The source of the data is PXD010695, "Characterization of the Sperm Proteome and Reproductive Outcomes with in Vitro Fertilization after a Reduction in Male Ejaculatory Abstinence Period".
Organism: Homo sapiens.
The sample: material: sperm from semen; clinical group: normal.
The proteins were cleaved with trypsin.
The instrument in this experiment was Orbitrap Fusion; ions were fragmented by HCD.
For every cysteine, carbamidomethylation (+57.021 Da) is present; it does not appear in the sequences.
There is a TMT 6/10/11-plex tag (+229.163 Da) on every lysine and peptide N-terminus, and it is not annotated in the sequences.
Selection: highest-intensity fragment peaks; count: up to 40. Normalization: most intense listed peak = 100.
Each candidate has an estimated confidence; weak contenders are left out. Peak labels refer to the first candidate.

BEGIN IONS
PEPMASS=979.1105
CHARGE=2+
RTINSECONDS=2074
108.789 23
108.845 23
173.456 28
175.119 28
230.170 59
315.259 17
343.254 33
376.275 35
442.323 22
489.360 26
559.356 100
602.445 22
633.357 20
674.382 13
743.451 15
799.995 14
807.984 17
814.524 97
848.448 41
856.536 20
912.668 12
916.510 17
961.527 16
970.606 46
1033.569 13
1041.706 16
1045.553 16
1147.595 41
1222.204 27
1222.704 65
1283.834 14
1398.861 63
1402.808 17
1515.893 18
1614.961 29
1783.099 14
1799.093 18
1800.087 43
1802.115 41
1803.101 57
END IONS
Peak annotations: 559.356 -> y5; 1398.861 -> b8; 230.170 -> intact tag; 343.254 -> b1; 1614.961 -> y12; 175.119 -> y1; 442.323 -> b2; 856.536 -> b11^2; 1515.893 -> y11; 916.510 -> y8; 315.259 -> a1; 807.984 -> y12^2; 1402.808 -> y10; 1045.553 -> y9; 1041.706 -> b5; 743.451 -> b9^2; 799.995 -> b10^2; 1283.834 -> b7; 1783.099 -> b12; 674.382 -> y6; 912.668 -> b4
Suggested sequence: IVLKELEDSLLAR (very strong)
Modified residues: only the fixed ones; Calculated mass: 1956.2025 Da; Precursor error: +2.0 ppm; Bond coverage: 11 of 12; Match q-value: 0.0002; Species: Homo sapiens; Order taken from the database: L6-E7